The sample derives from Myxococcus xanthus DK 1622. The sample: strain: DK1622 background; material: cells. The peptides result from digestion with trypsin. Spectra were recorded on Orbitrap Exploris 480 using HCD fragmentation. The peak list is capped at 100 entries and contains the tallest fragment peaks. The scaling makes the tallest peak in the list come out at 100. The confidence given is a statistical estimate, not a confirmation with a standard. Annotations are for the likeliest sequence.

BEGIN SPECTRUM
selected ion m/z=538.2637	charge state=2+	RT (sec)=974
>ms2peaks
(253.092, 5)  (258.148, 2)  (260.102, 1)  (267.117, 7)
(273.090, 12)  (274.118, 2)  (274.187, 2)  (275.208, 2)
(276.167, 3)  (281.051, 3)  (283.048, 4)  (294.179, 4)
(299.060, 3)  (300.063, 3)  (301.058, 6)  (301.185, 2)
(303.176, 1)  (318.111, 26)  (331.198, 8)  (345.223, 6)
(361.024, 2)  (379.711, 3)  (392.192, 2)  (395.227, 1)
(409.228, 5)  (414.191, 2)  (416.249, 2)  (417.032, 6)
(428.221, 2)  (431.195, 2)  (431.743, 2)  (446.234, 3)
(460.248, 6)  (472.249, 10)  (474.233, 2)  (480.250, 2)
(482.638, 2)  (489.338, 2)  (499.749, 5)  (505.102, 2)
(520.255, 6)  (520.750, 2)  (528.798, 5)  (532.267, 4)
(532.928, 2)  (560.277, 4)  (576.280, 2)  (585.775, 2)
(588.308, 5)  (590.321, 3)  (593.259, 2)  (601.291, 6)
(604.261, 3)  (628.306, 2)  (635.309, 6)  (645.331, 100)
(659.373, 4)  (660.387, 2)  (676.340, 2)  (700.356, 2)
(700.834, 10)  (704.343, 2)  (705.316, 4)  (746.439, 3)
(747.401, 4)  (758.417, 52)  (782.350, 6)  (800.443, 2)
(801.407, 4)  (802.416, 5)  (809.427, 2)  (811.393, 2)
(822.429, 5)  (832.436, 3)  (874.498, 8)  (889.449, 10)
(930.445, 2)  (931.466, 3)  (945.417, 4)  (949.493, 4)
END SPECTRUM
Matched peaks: 645.33 [y6]; 758.42 [y7]; 318.11 [b3]; 889.45 [y8]; 345.22 [y3]; 460.25 [y4]; 588.31 [y5]; 379.71 [y7^2]; 628.31 [y6-NH3]; 274.19 [y2]; 431.20 [b4]
Rank 1: DAMIGQDAVR 99%
Modifications: none
Share of listed intensity explained: 46%
Backbone bonds with an ion: 7 of 9
Order not fixed by the main ion series: D1-A2, V9-R10